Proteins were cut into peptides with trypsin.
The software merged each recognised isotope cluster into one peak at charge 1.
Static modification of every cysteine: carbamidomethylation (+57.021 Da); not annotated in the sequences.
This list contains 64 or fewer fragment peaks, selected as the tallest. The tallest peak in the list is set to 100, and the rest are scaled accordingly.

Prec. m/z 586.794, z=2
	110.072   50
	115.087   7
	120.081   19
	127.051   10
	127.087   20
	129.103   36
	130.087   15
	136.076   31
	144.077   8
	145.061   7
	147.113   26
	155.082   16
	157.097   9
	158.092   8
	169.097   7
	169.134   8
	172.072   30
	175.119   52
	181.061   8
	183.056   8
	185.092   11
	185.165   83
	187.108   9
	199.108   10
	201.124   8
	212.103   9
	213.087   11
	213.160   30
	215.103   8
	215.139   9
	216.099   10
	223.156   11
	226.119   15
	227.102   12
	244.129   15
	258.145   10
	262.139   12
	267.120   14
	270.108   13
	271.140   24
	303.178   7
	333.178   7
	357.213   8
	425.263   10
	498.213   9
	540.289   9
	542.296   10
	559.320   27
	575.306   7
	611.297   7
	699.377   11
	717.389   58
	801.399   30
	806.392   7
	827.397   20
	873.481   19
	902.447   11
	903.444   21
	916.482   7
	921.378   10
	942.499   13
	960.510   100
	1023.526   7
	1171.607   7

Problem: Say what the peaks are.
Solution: 147.113 y1 +K; 262.139 y2 +D; 333.178 y3 +A; 575.306 y5 +IE; 801.399 y7 +PE; 902.447 y8 +T; 172.072 b2 +NG; 271.140 b3 +V; 129.103 y1-H2O; 130.087 y1-NH3; 244.129 y2-H2O; 144.077 a2

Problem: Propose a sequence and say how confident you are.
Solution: NGVTPEIEADK
Estimated probability: 99%

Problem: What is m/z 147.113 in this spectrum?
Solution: You are looking at y1 at m/z 147.113, which corresponds to the last residue (K), charge 1+.

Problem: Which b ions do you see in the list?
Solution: b2 and b3.